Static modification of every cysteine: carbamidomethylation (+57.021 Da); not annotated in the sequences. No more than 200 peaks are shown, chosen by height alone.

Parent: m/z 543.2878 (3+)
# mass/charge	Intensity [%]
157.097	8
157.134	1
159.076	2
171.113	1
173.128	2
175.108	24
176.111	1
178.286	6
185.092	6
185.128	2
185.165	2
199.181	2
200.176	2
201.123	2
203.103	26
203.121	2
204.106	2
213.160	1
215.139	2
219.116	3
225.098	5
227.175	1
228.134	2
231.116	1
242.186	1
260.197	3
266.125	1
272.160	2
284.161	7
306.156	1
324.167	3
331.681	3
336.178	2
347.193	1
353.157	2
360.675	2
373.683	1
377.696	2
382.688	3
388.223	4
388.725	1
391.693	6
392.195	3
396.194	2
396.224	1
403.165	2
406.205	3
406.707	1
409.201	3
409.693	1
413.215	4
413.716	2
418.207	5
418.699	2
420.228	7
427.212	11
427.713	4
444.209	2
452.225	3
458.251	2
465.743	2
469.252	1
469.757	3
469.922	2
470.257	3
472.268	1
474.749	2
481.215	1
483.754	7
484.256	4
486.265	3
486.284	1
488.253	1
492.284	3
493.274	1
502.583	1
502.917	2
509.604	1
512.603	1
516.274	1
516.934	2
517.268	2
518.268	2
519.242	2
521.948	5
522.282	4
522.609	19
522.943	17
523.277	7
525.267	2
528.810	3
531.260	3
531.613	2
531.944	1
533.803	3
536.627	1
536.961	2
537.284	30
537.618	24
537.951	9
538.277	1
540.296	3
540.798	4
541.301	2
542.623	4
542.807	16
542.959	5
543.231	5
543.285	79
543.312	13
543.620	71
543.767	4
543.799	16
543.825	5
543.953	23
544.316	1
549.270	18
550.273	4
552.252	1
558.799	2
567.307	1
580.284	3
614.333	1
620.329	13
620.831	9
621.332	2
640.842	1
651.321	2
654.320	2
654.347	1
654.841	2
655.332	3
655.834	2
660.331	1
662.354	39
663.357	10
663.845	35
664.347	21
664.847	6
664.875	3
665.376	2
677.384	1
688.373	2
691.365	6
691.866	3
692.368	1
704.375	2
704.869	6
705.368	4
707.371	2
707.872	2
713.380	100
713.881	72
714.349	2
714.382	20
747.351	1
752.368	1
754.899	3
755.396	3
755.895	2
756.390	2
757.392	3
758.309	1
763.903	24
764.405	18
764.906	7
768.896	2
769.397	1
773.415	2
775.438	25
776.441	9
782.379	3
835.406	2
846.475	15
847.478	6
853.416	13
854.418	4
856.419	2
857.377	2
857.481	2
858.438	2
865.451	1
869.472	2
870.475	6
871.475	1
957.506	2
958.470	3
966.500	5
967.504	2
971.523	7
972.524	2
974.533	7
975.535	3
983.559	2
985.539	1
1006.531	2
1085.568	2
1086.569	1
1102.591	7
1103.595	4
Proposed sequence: TTVSHQQALLECLK [0.99]
Matched intensity: 72%; Bond coverage: 12 of 13; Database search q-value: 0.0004; Taxon: Escherichia coli; Neutral mass: 1626.842 Da; Residues whose order the peaks leave open: L13-K14
Marked peaks: 157.134: internal-AL-CO | 173.128: internal-TV-CO | 175.108: a(2) | 176.111: a(2) isotope | 185.092: b(2)-H2O | 185.128: internal-AL | 199.181: internal-LL-CO | 201.123: internal-TV | 203.103: b(2) | 204.106: b(2) isotope | 225.098: internal-SH | 227.175: internal-LL | 242.186: y(2)-H2O | 260.197: y(2) | 266.125: internal-HQ | 284.161: b(3)-H2O | 306.156: internal-VSH-H2O | 324.167: internal-VSH | 331.681: y(5)++ | 353.157: internal-SHQ | 382.688: b(7)-H2O++ | 388.223: y(6)++ | 388.725: y(6)++ isotope | 391.693: b(7)++ | 392.195: b(7)++ isotope | 403.165: internal-LEC | 418.207: b(8)-H2O++ | 418.699: b(8)-NH3++ | 420.228: y(3) | 427.212: b(8)++ | 427.713: b(8)++ isotope | 452.225: internal-VSHQ | 474.749: b(9)-H2O++ | 481.215: internal-SHQQ | 483.754: b(9)++ | 484.256: b(9)++ isotope | 509.604: y(13)+++ | 531.260: y(4)-H2O | 537.284: p-H2O+++ | 537.618: p-H2O+++ isotope | 537.951: p-H2O+++ 2nd isotope | 540.296: b(10)++ | 543.285: p+++ | 543.620: p+++ isotope | 549.270: y(4) | 550.273: y(4) isotope | 620.329: y(10)++ | 620.831: y(10)++ isotope | 621.332: y(10)++ 2nd isotope | 654.320: b(6) | 654.841: y(11)-H2O++ | 655.332: y(11)-NH3++ | 655.834: y(11)-NH3++ isotope | 662.354: y(5) | 663.357: y(5) isotope | 663.845: y(11)++ | 664.347: y(11)++ isotope | 664.847: y(11)++ 2nd isotope | 704.375: y(12)-H2O++ | 704.869: y(12)-NH3++ | 705.368: y(12)-NH3++ isotope | 713.380: y(12)++ | 713.881: y(12)++ isotope | 714.382: y(12)++ 2nd isotope | 754.899: y(13)-H2O++ | 755.396: y(13)-NH3++ | 755.895: y(13)-NH3++ isotope | 756.390: y(13)-NH3++ 2nd isotope | 763.903: y(13)++ | 764.405: y(13)++ isotope | 764.906: y(13)++ 2nd isotope | 775.438: y(6) | 776.441: y(6) isotope | 782.379: b(7) | 835.406: b(8)-H2O | 846.475: y(7) | 847.478: y(7) isotope | 853.416: b(8) | 854.418: b(8) isotope | 957.506: y(8)-NH3 | 966.500: b(9) | 967.504: b(9) isotope | 974.533: y(8) | 975.535: y(8) isotope | 1085.568: y(9)-NH3 | 1086.569: y(9)-NH3 isotope | 1102.591: y(9) | 1103.595: y(9) isotope

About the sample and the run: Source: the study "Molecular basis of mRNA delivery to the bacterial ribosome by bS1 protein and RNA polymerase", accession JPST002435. The sample originates from Escherichia coli. The sample was digested using trypsin. Instrument for these spectra: Orbitrap Fusion Lumos.